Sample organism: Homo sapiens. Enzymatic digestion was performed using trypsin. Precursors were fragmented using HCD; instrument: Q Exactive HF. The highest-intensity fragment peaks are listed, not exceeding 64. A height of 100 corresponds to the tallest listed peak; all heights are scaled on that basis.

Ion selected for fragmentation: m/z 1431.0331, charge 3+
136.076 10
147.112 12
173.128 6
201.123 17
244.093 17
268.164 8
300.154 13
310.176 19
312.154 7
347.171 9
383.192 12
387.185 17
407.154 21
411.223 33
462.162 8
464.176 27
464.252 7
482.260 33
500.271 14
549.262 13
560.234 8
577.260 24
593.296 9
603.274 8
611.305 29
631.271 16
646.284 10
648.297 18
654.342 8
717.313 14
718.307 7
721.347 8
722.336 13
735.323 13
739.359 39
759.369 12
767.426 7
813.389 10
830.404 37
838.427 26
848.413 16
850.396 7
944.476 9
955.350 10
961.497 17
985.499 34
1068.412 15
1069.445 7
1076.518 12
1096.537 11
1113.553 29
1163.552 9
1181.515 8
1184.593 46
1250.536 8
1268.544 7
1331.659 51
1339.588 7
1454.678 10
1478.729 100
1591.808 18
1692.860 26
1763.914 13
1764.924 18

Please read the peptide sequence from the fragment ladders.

The 3+ precursor at m/z 1431.0331 corresponds to a neutral mass of 4290.077 Da.

y ladder (C-terminus first), start = water + proton (19.018):
y1 147.112: +128.094 = K
y2 310.176: +163.064 = Y
y3 411.223: +101.047 = T
y4 482.260: +71.037 = A
y5 611.305: +129.045 = E
y6 739.359: +128.054 = Q
y7 838.427: +99.068 = V
y8 985.499: +147.072 = F
y9 1113.553: +128.054 = Q
y10 1184.593: +71.040 = A
y11 1331.659: +147.066 = F
y12 1478.729: +147.070 = F
y13 1591.808: +113.079 = L/I
y14 1692.860: +101.052 = T
Delta (MH+ - last y): 2598.22 = residues left unassigned

b series, N-terminal end first, starting from the mass of a proton (1.007):
b2 244.093: +243.086 = tentatively D + Q, or E + N, or G + W, order unknown
b3 407.154: +163.061 = Y
b4 464.176: +57.022 = G
b5 577.260: +113.084 = L/I
b6 648.297: +71.037 = A
b7 735.323: +87.026 = S
b8 848.413: +113.090 = L/I
b9 961.497: +113.084 = L/I
b10 1076.518: +115.021 = D
b11 1163.552: +87.034 = S
b13 1454.678: +291.126 = tentatively Q + Y, order unknown

b 1454.678 plus y 1692.860 differs from the neutral mass plus two protons by 1144.55 = residues left unassigned

Partial sequence: [243.086]YGLASLLDS[291.126][1144.55]TLFFAQFVQEATYK. L = Leu or Ile.

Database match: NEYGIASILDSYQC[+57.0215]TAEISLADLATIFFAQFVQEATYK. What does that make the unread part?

243.086: NE, 243.086 by calculation
291.126: YQ, 291.122 by calculation
1144.55: C[+57.0215]TAEISLADLA, 1144.543 by calculation
The whole peptide comes to 4290.072 Da, against 4290.077 measured.

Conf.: almost certain
Peak labels: immonium Y at 136.076; y1 at 147.112; SI-28 internal at 173.128; SI internal at 201.123; b2 at 244.093; LAD internal at 300.154; y2 at 310.176; FAQ internal at 347.171; SLAD internal at 387.185; b3 at 407.154; y3 at 411.223; C[+57.0215]TAE internal at 462.162; b4 at 464.176; y4-18 at 464.252; y4 at 482.260; a5 at 549.262; b5-17 at 560.234; b5 at 577.260; y5-18 at 593.296; y5 at 611.305; b6-17 at 631.271; b6 at 648.297; b7-18 at 717.313; b7-17 at 718.307; y6-18 at 721.347; y6-17 at 722.336; b7 at 735.323; y6 at 739.359; b8-18 at 830.404; y7 at 838.427; b8 at 848.413; b9-17 at 944.476; b9 at 961.497; y8 at 985.499; b10 at 1076.518; y9-17 at 1096.537; y9 at 1113.553; b11 at 1163.552; y10 at 1184.593; y11 at 1331.659; b13 at 1454.678; y12 at 1478.729; y13 at 1591.808; y14 at 1692.860